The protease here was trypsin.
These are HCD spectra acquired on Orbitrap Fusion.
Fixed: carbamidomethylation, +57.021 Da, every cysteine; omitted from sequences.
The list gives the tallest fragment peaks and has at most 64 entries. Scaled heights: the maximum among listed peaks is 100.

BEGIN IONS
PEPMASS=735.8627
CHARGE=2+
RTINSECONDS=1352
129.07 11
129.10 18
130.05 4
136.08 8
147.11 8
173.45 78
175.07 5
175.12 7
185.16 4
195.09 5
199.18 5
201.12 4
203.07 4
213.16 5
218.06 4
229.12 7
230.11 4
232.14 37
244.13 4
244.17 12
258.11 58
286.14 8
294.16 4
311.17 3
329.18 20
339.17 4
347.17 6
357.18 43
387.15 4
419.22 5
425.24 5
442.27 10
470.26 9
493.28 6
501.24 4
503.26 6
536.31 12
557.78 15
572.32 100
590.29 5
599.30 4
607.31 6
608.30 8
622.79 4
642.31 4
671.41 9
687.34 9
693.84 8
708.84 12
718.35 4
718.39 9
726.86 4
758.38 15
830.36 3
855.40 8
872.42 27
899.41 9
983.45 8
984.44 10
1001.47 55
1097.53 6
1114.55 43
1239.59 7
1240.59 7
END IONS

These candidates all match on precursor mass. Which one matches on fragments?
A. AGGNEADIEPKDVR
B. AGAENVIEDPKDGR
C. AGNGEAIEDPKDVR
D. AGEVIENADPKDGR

D

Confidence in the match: 99%
Peaks accounted for: 129.07 (b2), 175.12 (y1), 185.16 (internal VI-CO), 201.12 (internal EV-CO), 213.16 (internal VI), 229.12 (internal EV), 230.11 (a3), 232.14 (y2), 244.13 (internal KD), 258.11 (b3), 286.14 (internal GEV), 329.18 (a4), 339.17 (b4-H2O), 347.17 (y3), 357.18 (b4), 442.27 (a5), 470.26 (b5), 501.24 (y9++), 557.78 (y10++), 572.32 (y5), 599.30 (b6), 607.31 (y11++), 687.34 (y6), 726.86 (parent-H2O++), 758.38 (y7), 855.40 (y8-NH3), 872.42 (y8), 899.41 (b9), 983.45 (y9-H2O), 984.44 (y9-NH3), 1001.47 (y9), 1097.53 (y10-NH3), 1114.55 (y10), 1239.59 (b12), 1240.59 (b12 M+1)